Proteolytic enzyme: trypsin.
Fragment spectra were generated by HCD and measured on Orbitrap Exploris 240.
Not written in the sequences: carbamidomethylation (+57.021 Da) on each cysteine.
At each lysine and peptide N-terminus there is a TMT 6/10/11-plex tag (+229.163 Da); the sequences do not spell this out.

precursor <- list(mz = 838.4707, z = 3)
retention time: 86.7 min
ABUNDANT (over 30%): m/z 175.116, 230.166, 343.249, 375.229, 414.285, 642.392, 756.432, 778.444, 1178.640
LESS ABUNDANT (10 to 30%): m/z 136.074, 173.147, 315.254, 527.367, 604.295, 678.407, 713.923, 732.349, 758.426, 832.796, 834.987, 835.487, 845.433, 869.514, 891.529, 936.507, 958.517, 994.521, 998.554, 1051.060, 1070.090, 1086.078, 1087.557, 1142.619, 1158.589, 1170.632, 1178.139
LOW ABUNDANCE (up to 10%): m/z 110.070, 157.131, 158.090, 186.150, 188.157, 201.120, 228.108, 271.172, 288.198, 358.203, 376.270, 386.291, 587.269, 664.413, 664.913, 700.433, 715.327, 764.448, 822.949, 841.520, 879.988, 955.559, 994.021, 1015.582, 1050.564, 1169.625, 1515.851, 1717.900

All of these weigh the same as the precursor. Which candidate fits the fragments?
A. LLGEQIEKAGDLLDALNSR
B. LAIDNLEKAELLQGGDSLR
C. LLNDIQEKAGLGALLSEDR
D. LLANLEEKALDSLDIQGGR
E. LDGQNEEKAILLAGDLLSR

Candidate B. Matched b and y ions per candidate: 5 for A, 29 for B, 4 for C, 8 for D and 6 for E.

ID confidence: 99%
Fragment assignments:
ion	m/z
y1-NH3	158.090
y1	175.116
SL internal	201.120
cleaved tag	230.166
y2-NH3	271.172
y2	288.198
a1	315.254
b1	343.249
y3-NH3	358.203
y3	375.229
a2	386.291
b2	414.285
b3	527.367
y6-NH3	587.269
y6	604.295
b4	642.392
b8++	678.407
b9++	713.923
y7-NH3	715.327
y7	732.349
b5	756.432
y12++	758.426
b10++	778.444
y13++	822.949
p-NH3+++	832.796
b11++	834.987
b11++ isotope	835.487
a6	841.520
y8	845.433
b6	869.514
b12++	891.529
y15++	936.507
b13++	955.559
y9	958.517
y16++	994.021
y16++ isotope	994.521
b7	998.554
y17++	1050.564
y17++ isotope	1051.060
b16++	1070.090
y18++	1086.078
y10	1087.557
y11	1158.589
y12	1515.851